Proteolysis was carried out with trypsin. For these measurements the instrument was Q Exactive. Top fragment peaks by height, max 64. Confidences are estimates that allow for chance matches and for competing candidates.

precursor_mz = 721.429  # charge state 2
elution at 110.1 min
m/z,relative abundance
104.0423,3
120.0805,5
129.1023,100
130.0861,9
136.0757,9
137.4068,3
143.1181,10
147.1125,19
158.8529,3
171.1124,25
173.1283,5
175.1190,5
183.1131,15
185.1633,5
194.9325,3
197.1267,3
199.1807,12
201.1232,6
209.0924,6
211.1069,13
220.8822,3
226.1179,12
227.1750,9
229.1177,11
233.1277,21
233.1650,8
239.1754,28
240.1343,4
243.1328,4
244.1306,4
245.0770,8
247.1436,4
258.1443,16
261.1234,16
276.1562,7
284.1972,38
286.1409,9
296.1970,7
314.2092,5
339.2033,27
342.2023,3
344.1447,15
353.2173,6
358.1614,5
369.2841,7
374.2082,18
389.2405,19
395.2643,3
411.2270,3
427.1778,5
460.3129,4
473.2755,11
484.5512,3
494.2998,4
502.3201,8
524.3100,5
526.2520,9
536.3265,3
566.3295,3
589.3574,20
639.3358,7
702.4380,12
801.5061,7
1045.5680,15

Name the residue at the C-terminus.
Lysine, symbol K.

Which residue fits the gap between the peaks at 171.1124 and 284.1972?
gap=113.0848; residue=leucine or isoleucine (L/I); residue mass=113.0841

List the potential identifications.
1. LGLLDEVISIIEK (0.99)

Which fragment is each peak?
129.10 y1-H2O+, 130.09 y1-NH3+, 143.12 a2+, 147.11 y1+, 171.11 b2+, 258.14 y2-H2O+, 276.16 y2+, 284.20 b3+, 296.20 ISI-H2O internal, 314.21 ISI internal, 342.20 LLD internal, 344.14 DEV internal, 358.16 LDE internal, 389.24 y3+, 494.30 b5-H2O+, 502.32 y4+, 589.36 y5+, 702.44 y6+, 801.51 y7+, 1045.57 y9+